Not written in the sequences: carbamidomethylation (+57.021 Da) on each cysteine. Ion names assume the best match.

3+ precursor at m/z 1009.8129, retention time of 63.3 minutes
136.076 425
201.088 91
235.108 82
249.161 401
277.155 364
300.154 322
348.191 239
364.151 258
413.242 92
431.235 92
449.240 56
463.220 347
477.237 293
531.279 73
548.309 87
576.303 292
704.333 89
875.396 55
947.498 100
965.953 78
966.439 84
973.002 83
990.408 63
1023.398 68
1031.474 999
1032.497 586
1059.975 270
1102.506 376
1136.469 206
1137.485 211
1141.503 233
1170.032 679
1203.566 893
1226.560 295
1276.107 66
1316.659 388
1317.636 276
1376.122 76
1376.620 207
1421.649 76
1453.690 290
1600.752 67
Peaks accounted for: 431.235 = y4, 704.333 = y7 +SGE, 1031.474 = y10 +PTE, 1102.506 = y11 +A, 1203.566 = y12 +T, 1316.659 = y13 +I, 1453.690 = y14 +H, 1600.752 = y15 +F, 965.953 = y19^2+, 1059.975 = y21^2+ +GM, 1141.503 = y22^2+ +Y, 1170.032 = y23^2+ +G, 1226.560 = y24^2+ +I, 1276.107 = y25^2+ +V, 1376.122 = y27^2+ +AE, 277.155 = b2 +IY, 348.191 = b3 +A, 477.237 = b4 +E, 576.303 = b5 +V, 300.154 = y6-18^2+, 249.161 = a2, 449.240 = a4, 548.309 = a5, 201.088 = int(AE), 235.108 = int(YA), 364.151 = int(YAE), 413.242 = int(AEVI), 463.220 = int(YAEV), 136.076 = Imm-Y, 1376.620 = y27^2+ M+1
Call: IYAEVIGYGMSGDAFHITAPTESGEGAQR
Confidence in the match: 99%
Monoisotopic mass: 3026.4080 Da; Precursor error: +2.9 ppm; Bonds covered: 16 of 28; From protein: 3-oxoacyl-[acyl-carrier-protein] synthase 2 (fabF, Q57EQ6); Position in protein: 261-289; Precursor neutral mass: 3026.417 Da

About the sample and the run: Taxonomy: Brucella abortus. Recorded for this sample: strain: 104-M; material: cells. The proteins were cleaved with trypsin. What were the spectra measured on? Q Exactive.